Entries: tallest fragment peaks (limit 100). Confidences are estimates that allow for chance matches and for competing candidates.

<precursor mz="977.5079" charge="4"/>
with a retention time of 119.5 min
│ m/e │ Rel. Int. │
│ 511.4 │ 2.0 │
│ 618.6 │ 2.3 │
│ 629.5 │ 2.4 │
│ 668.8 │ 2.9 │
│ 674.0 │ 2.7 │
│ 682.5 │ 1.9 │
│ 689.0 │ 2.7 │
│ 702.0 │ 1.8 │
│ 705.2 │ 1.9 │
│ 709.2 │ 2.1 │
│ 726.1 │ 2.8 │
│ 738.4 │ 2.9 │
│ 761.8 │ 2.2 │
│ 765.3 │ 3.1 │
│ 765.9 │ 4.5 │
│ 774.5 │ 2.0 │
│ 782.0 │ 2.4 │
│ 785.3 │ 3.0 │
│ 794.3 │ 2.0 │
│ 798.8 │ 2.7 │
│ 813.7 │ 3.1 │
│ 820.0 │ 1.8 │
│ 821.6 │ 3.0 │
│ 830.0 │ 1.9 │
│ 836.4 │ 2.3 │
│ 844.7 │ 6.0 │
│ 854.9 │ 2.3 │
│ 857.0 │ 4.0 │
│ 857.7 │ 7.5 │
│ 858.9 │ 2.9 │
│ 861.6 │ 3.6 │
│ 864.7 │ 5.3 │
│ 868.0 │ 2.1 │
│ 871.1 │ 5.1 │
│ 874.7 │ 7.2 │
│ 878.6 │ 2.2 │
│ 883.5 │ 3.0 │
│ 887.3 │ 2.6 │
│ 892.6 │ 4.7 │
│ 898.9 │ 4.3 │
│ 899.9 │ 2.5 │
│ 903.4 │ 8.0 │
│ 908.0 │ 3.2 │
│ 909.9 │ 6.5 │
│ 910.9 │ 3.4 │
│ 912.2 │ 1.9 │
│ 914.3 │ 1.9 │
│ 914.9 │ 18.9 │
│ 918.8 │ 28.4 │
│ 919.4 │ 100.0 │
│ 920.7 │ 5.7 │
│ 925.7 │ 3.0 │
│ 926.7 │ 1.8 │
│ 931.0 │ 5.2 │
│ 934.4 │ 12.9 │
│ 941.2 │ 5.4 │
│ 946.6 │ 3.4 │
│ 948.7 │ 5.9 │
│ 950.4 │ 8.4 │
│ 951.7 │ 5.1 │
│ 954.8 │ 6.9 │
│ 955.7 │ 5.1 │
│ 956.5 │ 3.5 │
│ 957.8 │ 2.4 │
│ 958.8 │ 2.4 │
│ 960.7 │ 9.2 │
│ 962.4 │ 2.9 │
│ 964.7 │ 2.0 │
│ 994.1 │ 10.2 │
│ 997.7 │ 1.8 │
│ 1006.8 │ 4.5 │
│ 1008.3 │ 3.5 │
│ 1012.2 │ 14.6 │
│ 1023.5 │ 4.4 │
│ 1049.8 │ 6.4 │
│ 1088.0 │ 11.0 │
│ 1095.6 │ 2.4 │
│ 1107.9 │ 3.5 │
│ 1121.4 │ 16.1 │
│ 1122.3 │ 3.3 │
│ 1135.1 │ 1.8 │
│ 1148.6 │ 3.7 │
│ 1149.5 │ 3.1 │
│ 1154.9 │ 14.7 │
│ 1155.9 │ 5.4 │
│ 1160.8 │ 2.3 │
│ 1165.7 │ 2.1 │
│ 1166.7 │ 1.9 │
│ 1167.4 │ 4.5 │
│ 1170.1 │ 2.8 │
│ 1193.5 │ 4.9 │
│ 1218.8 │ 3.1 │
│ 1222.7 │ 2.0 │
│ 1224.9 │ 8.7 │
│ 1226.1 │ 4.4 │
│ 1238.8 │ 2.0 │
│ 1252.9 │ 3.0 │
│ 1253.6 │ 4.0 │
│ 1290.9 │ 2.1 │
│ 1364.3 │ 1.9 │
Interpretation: FSPLTTNLINLLAENGRLSNTQGVVSAFSTMMSVHR as its M+1 isotope
Confidence: about even, 45%
Peak identities:
919.4,b17-H2O^2
1154.9,y32^3
1224.9,y34^3
1253.6,y11

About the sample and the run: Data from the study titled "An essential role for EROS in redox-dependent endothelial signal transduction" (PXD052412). Sampled organism(s): Homo sapiens. Sample conditions: strain: HUVEC; material: cells. Cleavage enzyme: trypsin. Instrument: LTQ Orbitrap Elite; fragmentation: CID. MS2 resolution: low (0.5 m/z tolerance).